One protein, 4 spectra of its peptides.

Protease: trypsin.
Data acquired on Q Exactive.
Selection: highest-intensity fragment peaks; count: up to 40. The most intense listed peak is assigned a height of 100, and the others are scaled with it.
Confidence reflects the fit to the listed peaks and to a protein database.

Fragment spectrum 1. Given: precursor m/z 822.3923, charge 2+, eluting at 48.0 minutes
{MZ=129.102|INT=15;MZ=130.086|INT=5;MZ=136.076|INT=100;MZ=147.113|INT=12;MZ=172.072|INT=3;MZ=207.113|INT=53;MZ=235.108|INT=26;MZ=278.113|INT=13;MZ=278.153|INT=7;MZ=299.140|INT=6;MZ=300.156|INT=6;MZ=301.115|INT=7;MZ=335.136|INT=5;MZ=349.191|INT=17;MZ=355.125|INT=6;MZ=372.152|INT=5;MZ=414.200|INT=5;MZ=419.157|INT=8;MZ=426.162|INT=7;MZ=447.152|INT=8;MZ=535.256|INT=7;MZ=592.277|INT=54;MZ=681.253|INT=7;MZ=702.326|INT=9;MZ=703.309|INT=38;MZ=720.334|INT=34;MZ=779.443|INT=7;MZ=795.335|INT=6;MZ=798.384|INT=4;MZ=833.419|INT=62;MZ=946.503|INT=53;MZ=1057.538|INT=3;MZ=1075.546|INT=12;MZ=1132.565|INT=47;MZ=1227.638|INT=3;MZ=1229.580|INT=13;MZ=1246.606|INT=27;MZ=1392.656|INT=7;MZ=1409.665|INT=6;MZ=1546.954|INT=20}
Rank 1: AYYNGELLQGGEAMK, 99%
Matched peaks: y_1-H2O 129.102, y_1-NH3 130.086, Imm-Y 136.076, y_1 147.113, internal NG 172.072, a_2 207.113, b_2 235.108, internal YN 278.113, y_2 278.153, internal GEL 300.156, internal NGE 301.115, internal YNG 335.136, y_3 349.191, internal QGGE 372.152, internal NGEL 414.200, y_5 535.256, y_6 592.277, b_6-NH3 681.253, y_7-H2O 702.326, y_7-NH3 703.309, y_7 720.334, y_8 833.419, y_9 946.503, y_10-H2O 1057.538, y_10 1075.546, y_11 1132.565, y_12-NH3 1229.580, y_12 1246.606, y_13-NH3 1392.656, y_13 1409.665

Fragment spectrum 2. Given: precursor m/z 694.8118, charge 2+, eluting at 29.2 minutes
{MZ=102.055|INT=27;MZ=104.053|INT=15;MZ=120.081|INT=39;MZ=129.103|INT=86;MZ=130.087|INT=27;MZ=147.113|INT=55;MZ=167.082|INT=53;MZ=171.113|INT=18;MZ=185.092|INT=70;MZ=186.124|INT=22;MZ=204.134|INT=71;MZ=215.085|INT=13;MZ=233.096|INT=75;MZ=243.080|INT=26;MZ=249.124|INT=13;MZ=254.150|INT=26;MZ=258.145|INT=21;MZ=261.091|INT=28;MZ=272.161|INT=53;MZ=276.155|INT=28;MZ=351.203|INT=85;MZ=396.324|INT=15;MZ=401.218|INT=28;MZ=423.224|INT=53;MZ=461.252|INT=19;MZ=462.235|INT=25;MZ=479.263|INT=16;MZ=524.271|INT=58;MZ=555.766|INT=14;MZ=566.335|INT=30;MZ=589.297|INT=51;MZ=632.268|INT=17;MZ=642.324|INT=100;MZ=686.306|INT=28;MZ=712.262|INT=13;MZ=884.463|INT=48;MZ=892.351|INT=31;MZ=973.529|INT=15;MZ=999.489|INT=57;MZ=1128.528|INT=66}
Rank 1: EMEDNKYQFGK, 99%
Matched peaks: a_1 102.055, Imm-M 104.053, Imm-F 120.081, y_1-H2O 129.103, y_1-NH3 130.087, y_1 147.113, y_2-H2O 186.124, y_2 204.134, a_2 233.096, b_2-H2O 243.080, b_2 261.091, y_3 351.203, y_4-H2O 461.252, y_4-NH3 462.235, y_4 479.263, y_9-H2O++ 555.766, y_5 642.324, y_7 884.463, b_7-H2O 892.351, y_8 999.489, y_9 1128.528

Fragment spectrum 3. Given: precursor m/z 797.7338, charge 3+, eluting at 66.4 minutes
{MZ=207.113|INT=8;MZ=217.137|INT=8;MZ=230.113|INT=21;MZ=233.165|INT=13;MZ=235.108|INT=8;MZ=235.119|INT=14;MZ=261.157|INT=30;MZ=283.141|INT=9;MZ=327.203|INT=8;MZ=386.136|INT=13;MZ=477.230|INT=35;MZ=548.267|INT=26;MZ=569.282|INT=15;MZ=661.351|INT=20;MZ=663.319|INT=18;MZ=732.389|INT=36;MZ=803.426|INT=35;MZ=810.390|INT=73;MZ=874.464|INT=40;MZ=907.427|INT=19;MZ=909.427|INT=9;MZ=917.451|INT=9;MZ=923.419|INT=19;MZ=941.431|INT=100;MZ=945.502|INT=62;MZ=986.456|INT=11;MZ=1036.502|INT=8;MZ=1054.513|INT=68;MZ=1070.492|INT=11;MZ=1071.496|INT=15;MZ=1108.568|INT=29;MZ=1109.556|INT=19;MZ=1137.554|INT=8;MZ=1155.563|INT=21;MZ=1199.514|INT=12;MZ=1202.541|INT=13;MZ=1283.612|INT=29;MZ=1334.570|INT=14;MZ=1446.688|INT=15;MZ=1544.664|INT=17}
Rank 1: HPGLNSGFMITQYAAAALASENK, 99%
Matched peaks: internal YA-CO 207.113, y_4-H2O++ 230.113, internal YA 235.108, b_2 235.119, y_2 261.157, internal AAAL 327.203, y_4 477.230, y_5 548.267, b_11-H2O++ 569.282, y_6 661.351, b_7 663.319, y_7 732.389, y_8 803.426, b_8 810.390, y_9 874.464, b_9-H2O 923.419, b_9 941.431, y_10 945.502, b_10-H2O 1036.502, b_10 1054.513, y_11 1108.568, b_11-H2O 1137.554, b_11 1155.563, b_12 1283.612, b_13 1446.688

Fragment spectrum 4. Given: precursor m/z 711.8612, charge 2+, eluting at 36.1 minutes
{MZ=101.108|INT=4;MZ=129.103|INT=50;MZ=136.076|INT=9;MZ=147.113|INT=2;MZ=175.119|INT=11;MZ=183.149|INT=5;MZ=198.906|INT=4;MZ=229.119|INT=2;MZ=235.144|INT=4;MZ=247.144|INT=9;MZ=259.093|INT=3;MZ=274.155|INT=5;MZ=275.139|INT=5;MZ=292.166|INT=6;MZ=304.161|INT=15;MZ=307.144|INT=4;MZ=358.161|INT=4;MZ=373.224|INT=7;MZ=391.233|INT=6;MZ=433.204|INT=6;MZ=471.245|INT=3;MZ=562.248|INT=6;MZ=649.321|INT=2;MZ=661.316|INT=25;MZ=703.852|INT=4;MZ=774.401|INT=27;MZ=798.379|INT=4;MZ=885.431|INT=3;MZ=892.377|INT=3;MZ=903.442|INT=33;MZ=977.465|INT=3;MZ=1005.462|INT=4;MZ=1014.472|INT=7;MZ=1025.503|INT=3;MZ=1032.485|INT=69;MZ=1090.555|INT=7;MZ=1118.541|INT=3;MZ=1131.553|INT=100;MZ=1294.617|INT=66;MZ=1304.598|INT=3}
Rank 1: KYVEEIVEEER, 99%
Matched peaks: a_1 101.108, Imm-Y 136.076, y_1 175.119, internal VE 229.119, internal EE 259.093, b_2-H2O 274.155, b_2-NH3 275.139, b_2 292.166, y_2 304.161, internal VEE 358.161, b_3-H2O 373.224, b_3 391.233, y_3 433.204, internal VEEI 471.245, y_4 562.248, b_5 649.321, y_5 661.316, y_6 774.401, y_7-H2O 885.431, y_7 903.442, y_8-H2O 1014.472, y_8 1032.485, y_9 1131.553, y_10 1294.617

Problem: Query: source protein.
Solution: Histidine ammonia-lyase (hutH, A0AAE6M7T2, Treponema phagedenis).

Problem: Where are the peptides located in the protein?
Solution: KYVEEIVEEER (40-50), AYYNGELLQGGEAMK (162-176), HPGLNSGFMITQYAAAALASENK (371-393), EMEDNKYQFGK (451-461).

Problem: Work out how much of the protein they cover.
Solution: Residue count: 60 covered of 513 total (12%).